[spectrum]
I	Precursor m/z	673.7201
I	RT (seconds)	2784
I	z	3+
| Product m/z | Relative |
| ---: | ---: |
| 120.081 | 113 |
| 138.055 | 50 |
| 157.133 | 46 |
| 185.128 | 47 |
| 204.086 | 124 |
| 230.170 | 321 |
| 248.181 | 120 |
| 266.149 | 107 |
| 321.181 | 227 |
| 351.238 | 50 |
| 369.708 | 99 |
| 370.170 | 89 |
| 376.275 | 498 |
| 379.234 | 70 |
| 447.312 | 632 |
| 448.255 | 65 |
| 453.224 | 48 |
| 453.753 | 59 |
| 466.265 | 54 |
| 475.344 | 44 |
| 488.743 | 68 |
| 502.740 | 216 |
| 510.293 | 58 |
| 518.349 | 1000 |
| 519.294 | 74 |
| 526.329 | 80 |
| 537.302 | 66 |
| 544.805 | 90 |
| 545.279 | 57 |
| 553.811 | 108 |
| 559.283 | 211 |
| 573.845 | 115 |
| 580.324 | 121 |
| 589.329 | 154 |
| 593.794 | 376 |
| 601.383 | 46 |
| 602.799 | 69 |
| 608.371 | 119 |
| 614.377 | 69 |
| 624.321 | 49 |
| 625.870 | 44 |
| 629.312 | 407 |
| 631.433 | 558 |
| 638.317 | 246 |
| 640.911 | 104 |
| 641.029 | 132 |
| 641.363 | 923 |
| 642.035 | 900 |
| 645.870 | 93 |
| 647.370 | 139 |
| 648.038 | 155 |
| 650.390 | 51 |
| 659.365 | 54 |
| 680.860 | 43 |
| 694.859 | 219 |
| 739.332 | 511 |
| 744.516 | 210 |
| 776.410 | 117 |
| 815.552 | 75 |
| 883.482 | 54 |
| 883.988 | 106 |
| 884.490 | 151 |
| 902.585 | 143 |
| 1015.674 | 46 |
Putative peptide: [TMT6plex]-RAS[Phospho]DPPALSALLAAK[TMT6plex] (confidence 99%)
Calculated monoisotopic mass: 2018.1331 Da
Mass error: +2.6 ppm
Intensity explained: 63%
Bond coverage: 9 of 14
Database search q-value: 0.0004
Source protein: SUN domain-containing ossification factor-like isoform X1 (LOC141377515, A0AC58H7H0)
Matched peaks:
ion	m/z
AL-CO internal	157.133
AL internal	185.128
cleaved tag	230.170
PPA internal	266.149
b4-H3PO4^2	321.181
b5-H3PO4^2	369.708
b4^2	370.170
y1	376.275
PPAL internal	379.234
y2	447.312
b7-H3PO4^2	453.753
PPALS internal	466.265
b7^2	502.740
b8-H3PO4^2	510.293
y3	518.349
b3-H3PO4	526.329
PPALSA internal	537.302
b9-H3PO4^2	553.811
b8^2	559.283
b10-H3PO4^2	589.329
b9-H2O^2	593.794
b9^2	602.799
b10-H2O^2	629.312
y4	631.433
b10^2	638.317
y11^2	640.911
b11-H3PO4^2	645.870
b11^2	694.859
b4	739.332
y5	744.516
y6	815.552
y7	902.585
y8	1015.674

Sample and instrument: Sample from Danio rerio. Sample details: material: liver; extract: IMAC phosphopeptide enrichment; tmt mix: wild type and elovl6 knockout livers. Digestion enzyme: trypsin. How were the spectra acquired? On Q Exactive Plus, using HCD.